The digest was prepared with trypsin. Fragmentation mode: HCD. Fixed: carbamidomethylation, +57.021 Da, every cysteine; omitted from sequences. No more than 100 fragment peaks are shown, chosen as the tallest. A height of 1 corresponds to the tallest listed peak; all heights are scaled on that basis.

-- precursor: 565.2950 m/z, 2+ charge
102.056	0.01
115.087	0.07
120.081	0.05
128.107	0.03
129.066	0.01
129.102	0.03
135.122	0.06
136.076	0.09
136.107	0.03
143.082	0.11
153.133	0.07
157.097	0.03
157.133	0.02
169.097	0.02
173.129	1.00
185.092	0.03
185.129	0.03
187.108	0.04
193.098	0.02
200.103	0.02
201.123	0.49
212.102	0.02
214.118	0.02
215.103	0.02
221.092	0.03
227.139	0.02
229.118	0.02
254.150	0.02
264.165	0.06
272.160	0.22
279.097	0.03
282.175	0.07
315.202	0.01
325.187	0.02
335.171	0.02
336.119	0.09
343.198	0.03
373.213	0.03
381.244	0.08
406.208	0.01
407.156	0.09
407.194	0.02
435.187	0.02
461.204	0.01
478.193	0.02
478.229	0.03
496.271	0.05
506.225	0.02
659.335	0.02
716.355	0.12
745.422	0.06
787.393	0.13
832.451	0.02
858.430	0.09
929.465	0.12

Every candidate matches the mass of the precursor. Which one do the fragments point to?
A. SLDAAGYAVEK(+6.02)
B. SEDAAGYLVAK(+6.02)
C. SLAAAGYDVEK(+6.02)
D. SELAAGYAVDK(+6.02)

The peptide is SLAAAGYDVEK(+6.02) (C). How many b and y ions does each candidate match? 5 for A, 1 for B, 12 for C and 1 for D.

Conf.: 0.99
What each peak is: 153.13 = y1 | 282.18 = y2 | 381.24 = y3 | 496.27 = y4 | 659.34 = y5 | 716.36 = y6 | 787.39 = y7 | 858.43 = y8 | 929.47 = y9 | 201.12 = b2 | 272.16 = b3 | 343.20 = b4 | 135.12 = y1-H2O | 136.11 = y1-NH3 | 264.17 = y2-H2O | 254.15 = b3-H2O | 325.19 = b4-H2O | 173.13 = a2 | 315.20 = a4 | 115.09 = int AA-CO | 129.07 = int AG | 143.08 = int AA | 157.13 = int LA-CO | 185.13 = int LA | 187.11 = int DV-CO | 193.10 = int GY-CO | 200.10 = int AAG | 214.12 = int AAA | 215.10 = int DV | 221.09 = int GY | 229.12 = int VE | 279.10 = int YD | 336.12 = int GYD | 407.16 = int AGYD | 435.19 = int GYDV | 102.06 = imm. E | 136.08 = imm. Y